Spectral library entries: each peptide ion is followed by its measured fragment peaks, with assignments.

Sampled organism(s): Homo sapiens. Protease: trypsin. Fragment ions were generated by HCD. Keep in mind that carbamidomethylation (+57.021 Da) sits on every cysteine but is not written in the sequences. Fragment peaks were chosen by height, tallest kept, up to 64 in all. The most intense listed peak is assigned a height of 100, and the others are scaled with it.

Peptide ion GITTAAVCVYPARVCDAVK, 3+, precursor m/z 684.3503
101.07 = 15
102.06 = 30
104.05 = 11
110.07 = 36
120.08 = 29
129.10 = 84 <y1-H2O+>
130.09 = 34 <y1-NH3+>
133.04 = 11 <C(cam) immonium>
136.08 = 58 <Y immonium>
143.12 = 56 <a2+>
147.11 = 51 <y1+>
159.09 = 8
167.06 = 12
171.11 = 21 <b2+>
183.15 = 15
185.09 = 20
203.10 = 8
215.14 = 10
216.10 = 9
221.09 = 12
225.04 = 22
226.12 = 10
230.15 = 9
239.09 = 27
246.18 = 16 <y2+>
272.16 = 11 <b3+>
299.06 = 18
310.18 = 11
317.22 = 9 <y3+>
341.02 = 11
355.07 = 75
355.20 = 9 <b4-H2O+>
359.03 = 97
429.09 = 100
469.24 = 10
556.27 = 10
615.98 = 10
620.35 = 9
639.68 = 19
643.31 = 14
645.69 = 28
670.83 = 13
671.34 = 10
719.35 = 41 <y12++>
767.86 = 21
768.38 = 14
768.89 = 25 <y13++>
778.41 = 10
804.40 = 34 <y14++>
806.37 = 24
839.92 = 34 <y15++>
849.44 = 10
890.45 = 17 <y16++>
902.51 = 28
937.46 = 16
940.97 = 16 <y17++>
1008.51 = 21
1015.53 = 20 <y9+>
1111.52 = 16
1121.61 = 20
1122.59 = 11
1178.60 = 16 <y10+>
1291.59 = 8
1437.69 = 9 <y12+>
Reliability: confident

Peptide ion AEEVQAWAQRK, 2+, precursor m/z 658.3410
101.07 = 10 <Q immonium>
102.06 = 13 <E immonium>
110.07 = 6
129.10 = 40 <y1-H2O+>
130.09 = 9 <y1-NH3+>
131.08 = 18
136.08 = 5
147.11 = 13 <y1+>
155.08 = 11
156.08 = 10
159.08 = 17
173.09 = 41 <a2+>
182.08 = 5
183.11 = 7
201.09 = 86 <b2+>
201.12 = 10 <int EV-CO>
218.15 = 13
223.11 = 9
226.12 = 15
226.15 = 17
228.13 = 11 <int VQ>
229.12 = 8 <int EV>
259.09 = 7 <int EE>
279.13 = 36
303.21 = 13 <y2+>
325.19 = 6
330.13 = 94 <b3+>
339.17 = 9 <int EVQ-H2O>
357.18 = 6 <int EVQ>
401.21 = 10
429.20 = 21 <b4+>
431.27 = 11 <y3+>
435.24 = 8
435.73 = 11 <y7-NH3++>
437.24 = 22
442.23 = 6
444.24 = 12 <y7++>
493.78 = 22 <y8++>
502.31 = 43 <y4+>
540.79 = 8
541.29 = 11
549.29 = 17 <y9-H2O++>
557.26 = 5 <b5+>
558.30 = 25 <y9++>
560.29 = 7
622.82 = 11 <y10++>
628.30 = 7 <b6+>
631.33 = 11
648.36 = 7
649.34 = 6
649.84 = 8
671.36 = 5 <y5-NH3+>
688.39 = 60 <y5+>
742.39 = 5
759.42 = 88 <y6+>
770.36 = 7
841.44 = 7
870.45 = 14 <y7-NH3+>
873.47 = 32
887.48 = 100 <y7+>
986.55 = 28 <y8+>
987.53 = 6
1098.58 = 8
1115.60 = 19 <y9+>
Reliability: confident

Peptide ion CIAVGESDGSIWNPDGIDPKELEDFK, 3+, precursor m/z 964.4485
111.73 = 4
120.08 = 2 <F immonium>
129.10 = 6 <y1-H2O+>
133.04 = 10 <a1+>
143.12 = 5 <int AV-CO>
147.11 = 5 <y1+>
155.12 = 5
159.09 = 11 <W immonium>
161.04 = 4
171.11 = 3 <int AV>
183.11 = 5
187.07 = 3 <int GE>
201.11 = 3
229.10 = 5
246.13 = 100 <a2+>
274.12 = 62 <b2+>
284.10 = 3
294.18 = 25 <y2+>
301.13 = 4 <int WN>
317.16 = 2 <a3+>
327.15 = 3 <b3-H2O+>
345.16 = 92 <b3+>
409.21 = 5 <y3+>
416.23 = 9 <a4+>
442.19 = 3
444.23 = 12 <b4+>
498.22 = 10 <int PDGID>
503.27 = 9 <y8++>
538.25 = 4 <y4+>
612.27 = 4
628.26 = 5
630.29 = 3 <b6+>
645.83 = 5 <y11++>
646.27 = 3
651.33 = 5 <y5+>
712.35 = 7 <int PKELED>
751.87 = 13 <y13++>
780.37 = 5 <y6+>
798.36 = 4
808.89 = 5 <y14++>
814.33 = 3 <b8-H2O+>
832.34 = 3 <b8+>
859.42 = 4
901.93 = 5 <y15++>
946.38 = 4
958.44 = 2 <precursor-H2O+++>
987.51 = 3 <y8-H2O+>
1002.46 = 2
1005.52 = 58 <y8+>
1030.50 = 5 <y18++>
1071.47 = 2 <b11-H2O+>
1120.55 = 9 <y9+>
1131.53 = 4 <y20++>
1209.56 = 4
1216.06 = 3 <y22-NH3++>
1224.57 = 11 <y22++>
1274.11 = 3 <y23++>
1290.66 = 10 <y11+>
1309.62 = 5 <y24++>
1443.60 = 3
1484.73 = 3 <y13-H2O+>
1502.73 = 25 <y13+>
1616.78 = 7 <y14+>
1802.85 = 4 <y15+>
Reliability: confident